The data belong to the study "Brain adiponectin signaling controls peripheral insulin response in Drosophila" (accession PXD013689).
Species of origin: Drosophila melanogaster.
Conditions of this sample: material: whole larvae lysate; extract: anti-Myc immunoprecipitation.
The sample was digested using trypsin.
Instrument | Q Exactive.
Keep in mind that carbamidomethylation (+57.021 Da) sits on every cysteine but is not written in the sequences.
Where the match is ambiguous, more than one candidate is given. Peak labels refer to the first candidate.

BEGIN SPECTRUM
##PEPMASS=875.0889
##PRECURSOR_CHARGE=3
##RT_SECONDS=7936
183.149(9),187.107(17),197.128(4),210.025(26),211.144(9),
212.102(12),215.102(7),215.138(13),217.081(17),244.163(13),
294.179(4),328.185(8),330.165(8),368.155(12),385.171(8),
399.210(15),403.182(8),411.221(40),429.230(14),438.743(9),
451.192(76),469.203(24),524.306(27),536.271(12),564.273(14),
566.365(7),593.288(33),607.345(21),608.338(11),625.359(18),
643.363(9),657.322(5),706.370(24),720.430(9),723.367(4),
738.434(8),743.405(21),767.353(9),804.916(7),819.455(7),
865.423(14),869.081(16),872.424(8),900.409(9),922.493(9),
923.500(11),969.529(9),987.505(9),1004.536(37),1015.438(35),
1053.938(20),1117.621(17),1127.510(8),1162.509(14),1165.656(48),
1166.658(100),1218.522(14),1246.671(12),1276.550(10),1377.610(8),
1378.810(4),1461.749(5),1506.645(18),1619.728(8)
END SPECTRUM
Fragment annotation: y3+ (399.21), y8++ (438.74), y4+ (536.27), y5+ (593.29), b6+ (657.32), y6+ (706.37), y15++ (804.92), y7+ (819.46), prec-H2O+++ (869.08), a8+ (872.42), b8+ (900.41), y9-NH3+ (987.51), y9+ (1004.54), b9+ (1015.44), y10+ (1117.62), b10+ (1162.51), y11+ (1246.67), b12+ (1276.55), b13+ (1377.61), y14+ (1461.75), b14+ (1506.65), b15+ (1619.73)
Putative peptide: QRTEAANEDFGGTELQGLLGHSHR
Confidence: 0.99
Chemical formula: C109H171N37O39
Precursor mass error: -3.3 ppm
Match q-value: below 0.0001
Protein's organism: Drosophila melanogaster
Residues whose order the peaks leave open: Q1-A6, N7-E8, S22-R24